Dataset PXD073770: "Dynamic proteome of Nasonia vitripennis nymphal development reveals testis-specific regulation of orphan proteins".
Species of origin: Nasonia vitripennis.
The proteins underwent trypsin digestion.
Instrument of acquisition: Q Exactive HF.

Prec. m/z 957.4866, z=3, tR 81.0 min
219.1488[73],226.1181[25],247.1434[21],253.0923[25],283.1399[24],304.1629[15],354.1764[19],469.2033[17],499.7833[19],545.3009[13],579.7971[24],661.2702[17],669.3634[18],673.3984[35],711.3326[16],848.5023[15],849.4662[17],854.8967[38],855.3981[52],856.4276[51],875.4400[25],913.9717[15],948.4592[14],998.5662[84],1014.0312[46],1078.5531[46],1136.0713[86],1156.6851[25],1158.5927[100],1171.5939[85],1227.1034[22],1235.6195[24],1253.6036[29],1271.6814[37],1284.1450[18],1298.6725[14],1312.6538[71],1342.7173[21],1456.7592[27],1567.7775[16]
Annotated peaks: 1158.5927 y9; 1136.0713 y19++; 1171.5939 y20++; 998.5662 y8; 219.1488 a2; 1312.6538 y23++; 856.4276 y22+++; 1014.0312 y17++; 1078.5531 y18++; 1271.6814 y10; 673.3984 y5; 1456.7592 y12; 875.4400 y23+++; 226.1181 internal PQ; 579.7971 y9++; 283.1399 internal GPQ; 1235.6195 y21++; 1227.1034 y21-NH3++; 1342.7173 y11; 247.1434 b2; 354.1764 internal GPQA; 499.7833 y8++; 1284.1450 b23++; 849.4662 y14++; 304.1629 b3; 913.9717 y15++; 545.3009 y4
Peptide matches:
  FVGPQADEISEQLNAIC(cam)PLDKLQER: 99%
Modified residues: carbamidomethylation on C17; Formula: C124H200N34O42S; Theoretical neutral mass: 2869.4280 Da; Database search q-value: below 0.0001; Protein's organism: Nasonia vitripennis